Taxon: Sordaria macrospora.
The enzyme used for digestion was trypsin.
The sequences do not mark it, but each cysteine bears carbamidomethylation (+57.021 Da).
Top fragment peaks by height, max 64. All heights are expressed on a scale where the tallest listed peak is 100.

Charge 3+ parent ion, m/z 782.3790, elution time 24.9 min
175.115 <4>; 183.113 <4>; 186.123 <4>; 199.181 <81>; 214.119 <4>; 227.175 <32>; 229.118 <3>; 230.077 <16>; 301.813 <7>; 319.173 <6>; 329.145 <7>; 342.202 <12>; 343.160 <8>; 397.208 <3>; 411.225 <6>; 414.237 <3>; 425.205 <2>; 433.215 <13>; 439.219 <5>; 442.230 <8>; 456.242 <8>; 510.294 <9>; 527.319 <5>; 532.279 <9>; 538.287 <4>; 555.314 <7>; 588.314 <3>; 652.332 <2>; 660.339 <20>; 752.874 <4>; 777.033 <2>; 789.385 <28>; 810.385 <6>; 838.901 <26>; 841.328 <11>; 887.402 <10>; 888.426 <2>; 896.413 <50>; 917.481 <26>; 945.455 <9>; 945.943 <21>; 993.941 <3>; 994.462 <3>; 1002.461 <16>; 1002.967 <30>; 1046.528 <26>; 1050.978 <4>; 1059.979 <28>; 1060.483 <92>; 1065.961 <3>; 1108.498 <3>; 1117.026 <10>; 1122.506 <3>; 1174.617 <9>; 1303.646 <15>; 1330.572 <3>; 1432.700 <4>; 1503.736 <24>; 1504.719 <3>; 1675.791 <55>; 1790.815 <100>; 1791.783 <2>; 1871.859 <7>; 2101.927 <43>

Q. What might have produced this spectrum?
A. LLDNVDGDAEEKEKEQVNGSR - 99%

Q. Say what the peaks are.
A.
y16 1790.82
a2 199.18
y15 1675.79
y19-NH3 2101.93
b2 227.18
y18(2+) 13C 1002.97
y19(2+) 1059.98
y7 789.39
y9 1046.53
y8 917.48
y13 1503.74
y6 660.34
y18(2+) 1002.46
internal DN 230.08
y11 1303.65
y4 433.22
b3 342.20
y16-NH3(2+) 887.40
y10 1174.62
y5 532.28
y17(2+) 945.46
internal LDNV 442.23
b4 456.24
internal LDN 343.16
b5 555.31
y17-H2O 1871.86
internal DNV 329.15
y3 319.17
a5 527.32
b4-NH3 439.22
y19-H2O(2+) 1050.98
b5-NH3 538.29
y12 1432.70
internal NV-CO 186.12
internal NV 214.12
internal LD 229.12
y11(2+) 652.33

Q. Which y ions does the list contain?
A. y3, y4, y5, y6, y7, y8, y9, y10, y11, y12, y13, y15, y16, y17, y18 and y19.